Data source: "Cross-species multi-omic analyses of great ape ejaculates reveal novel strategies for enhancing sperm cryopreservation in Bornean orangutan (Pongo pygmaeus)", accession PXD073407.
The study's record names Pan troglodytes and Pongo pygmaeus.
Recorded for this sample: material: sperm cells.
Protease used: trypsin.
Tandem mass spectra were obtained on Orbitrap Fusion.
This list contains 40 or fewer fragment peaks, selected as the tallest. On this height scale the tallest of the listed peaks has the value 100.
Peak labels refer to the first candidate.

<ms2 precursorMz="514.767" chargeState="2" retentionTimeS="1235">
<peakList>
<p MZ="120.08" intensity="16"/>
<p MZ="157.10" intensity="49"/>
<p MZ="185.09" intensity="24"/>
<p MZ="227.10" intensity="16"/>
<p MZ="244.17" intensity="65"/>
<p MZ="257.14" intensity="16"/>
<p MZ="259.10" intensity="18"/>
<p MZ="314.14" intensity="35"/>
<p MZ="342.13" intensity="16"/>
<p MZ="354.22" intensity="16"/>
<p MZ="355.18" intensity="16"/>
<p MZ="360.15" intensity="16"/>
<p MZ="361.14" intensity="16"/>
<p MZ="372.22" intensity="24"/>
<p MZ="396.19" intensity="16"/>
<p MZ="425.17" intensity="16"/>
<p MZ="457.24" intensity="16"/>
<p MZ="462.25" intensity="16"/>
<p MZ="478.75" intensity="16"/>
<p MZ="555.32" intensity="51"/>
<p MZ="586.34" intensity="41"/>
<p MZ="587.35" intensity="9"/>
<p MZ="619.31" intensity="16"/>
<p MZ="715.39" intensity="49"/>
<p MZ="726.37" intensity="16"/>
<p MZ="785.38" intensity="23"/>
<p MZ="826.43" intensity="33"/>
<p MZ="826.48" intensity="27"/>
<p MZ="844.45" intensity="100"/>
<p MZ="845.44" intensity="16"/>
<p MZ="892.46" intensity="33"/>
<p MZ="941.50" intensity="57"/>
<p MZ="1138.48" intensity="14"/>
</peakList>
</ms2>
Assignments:
y_2	244.17
y_3	372.22
y_6	715.39
y_7	844.45
y_8	941.50
b_2	185.09
b_3	314.14
b_7	785.38
y_7-H2O	826.43
y_8-H2O++	462.25
b_4-H2O	425.17
a_2	157.10
internal PE	227.10
Ranked matches:
- SPEETIQPK (0.95)
Mods: none
Matched intensity: 56%
Cleavages seen: 5 of 8
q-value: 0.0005